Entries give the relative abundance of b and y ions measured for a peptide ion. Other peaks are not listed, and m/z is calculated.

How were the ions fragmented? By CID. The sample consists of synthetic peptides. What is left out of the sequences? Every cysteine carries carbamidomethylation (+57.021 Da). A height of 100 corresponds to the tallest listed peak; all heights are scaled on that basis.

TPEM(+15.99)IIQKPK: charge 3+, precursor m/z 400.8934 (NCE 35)
147.113	1	y1+
199.108	9	b2+
244.166	6	y2+
250.663	2	y4++
307.205	6	y5++
328.150	4	b3+
363.747	4	y6++
372.261	9	y3+
437.265	9	y7++
475.186	7	b4+
479.257	2	b8++
500.319	45	y4+
501.786	54	y8++
527.784	3	b9++
550.313	100	y9++
588.270	32	b5+
613.403	7	y5+
701.354	2	b6+
726.487	2	y6+
829.412	1	b7+
873.523	1	y7+
957.507	1	b8+
1002.565	1	y8+

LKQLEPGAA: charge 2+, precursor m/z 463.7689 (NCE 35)
161.092	1	y2+
218.114	1	y3+
242.168	3	b4++
242.186	3	b2+
315.166	100	y4+
355.216	1	b6++
370.245	1	b3+
383.727	1	b7++
407.227	1	y8++
419.245	26	b8++
444.209	15	y5+
483.329	15	b4+
557.293	1	y6+
612.372	99	b5+
685.352	6	y7+
709.424	1	b6+
766.446	1	b7+
813.446	1	y8+
837.483	2	b8+

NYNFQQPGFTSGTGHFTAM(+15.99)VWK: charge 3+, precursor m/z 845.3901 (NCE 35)
278.114	5	b2+
290.152	1	y4++
333.192	1	y2+
376.194	1	y6++
392.156	4	b3+
432.261	1	y3+
518.258	1	y8++
539.225	8	b4+
579.296	1	y4+
597.292	1	y10++
625.803	2	y11++
650.333	4	y5+
667.283	5	b5+
669.319	3	y12++
719.843	5	y13++
751.381	2	y6+
793.377	2	y14++
795.342	14	b6+
818.861	6	b15++
821.888	3	y15++
870.414	100	y16++
892.395	1	b7+
898.449	2	y7+
934.443	27	y17++
949.416	2	b8+
978.437	1	b18++
998.473	31	y18++
1072.007	43	y19++
1092.530	1	y9+
1096.485	1	b9+
1101.489	1	b20++
1129.028	58	y20++
1193.577	1	y10+
1194.529	1	b21++
1197.532	1	b10+
1210.560	1	y21++
1250.599	1	y11+
1284.564	1	b11+
1337.631	1	y12+
1341.586	1	b12+
1438.678	1	y13+
1442.634	1	b13+
1739.821	1	y16+
1955.867	1	b18+

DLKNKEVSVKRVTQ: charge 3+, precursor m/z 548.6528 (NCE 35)
179.110	1	b3++
229.118	3	b2+
248.124	2	y2+
252.150	1	y4++
300.179	1	b5++
316.198	2	y5++
347.193	1	y3+
357.213	4	b3+
364.701	2	b6++
365.732	5	y6++
409.248	15	y7++
414.235	4	b7++
457.751	3	b8++
458.782	59	y8++
471.256	6	b4+
503.294	11	y4+
507.285	2	b9++
523.304	10	y9++
571.332	5	b10++
587.351	10	y10++
599.351	7	b5+
631.389	24	y5+
644.373	100	y11++
649.383	4	b11++
698.917	3	b12++
708.420	76	y12++
728.394	13	b6+
730.457	10	y6+
749.441	17	b13++
817.489	16	y7+
827.462	4	b7+
914.494	1	b8+
916.557	5	y8+
1013.563	1	b9+
1045.600	3	y9+
1141.658	1	b10+
1173.695	1	y10+
1287.738	1	y11+
1297.759	1	b11+

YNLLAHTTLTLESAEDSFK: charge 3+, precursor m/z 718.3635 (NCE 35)
278.114	9	b2+
294.181	5	y2+
313.145	4	y5++
381.213	18	y3+
391.198	8	b3+
392.180	4	y7++
407.216	3	b7++
496.240	20	y4+
504.282	11	b4+
513.243	25	y9++
514.282	27	b9++
564.806	10	b10++
575.319	10	b5+
620.309	30	y11++
621.348	33	b11++
625.283	48	y5+
670.833	86	y12++
696.320	71	y6+
712.378	12	b6+
721.357	1	y13++
729.385	100	b13++
764.904	4	b14++
783.352	73	y7+
789.886	7	y14++
813.425	17	b7+
825.404	19	y15++
829.425	27	b15++
912.395	62	y8+
914.473	38	b8+
930.455	20	b17++
938.489	21	y17++
995.510	16	y18++
1025.479	11	y9+
1027.557	17	b9+
1126.526	9	y10+
1128.605	17	b10+
1239.610	3	y11+
1241.689	4	b11+
1340.658	6	y12+
1370.731	1	b12+

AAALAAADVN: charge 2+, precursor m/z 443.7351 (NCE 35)
133.061	5	y1+
143.081	1	b2+
214.119	2	b3+
232.129	2	y2+
327.203	7	b4+
347.156	19	y3+
398.240	19	b5+
418.193	72	y4+
469.277	100	b6+
489.230	24	y5+
540.314	35	b7+
560.267	12	y6+
655.341	5	b8+
673.352	2	y7+
744.389	1	y8+
754.409	34	b9+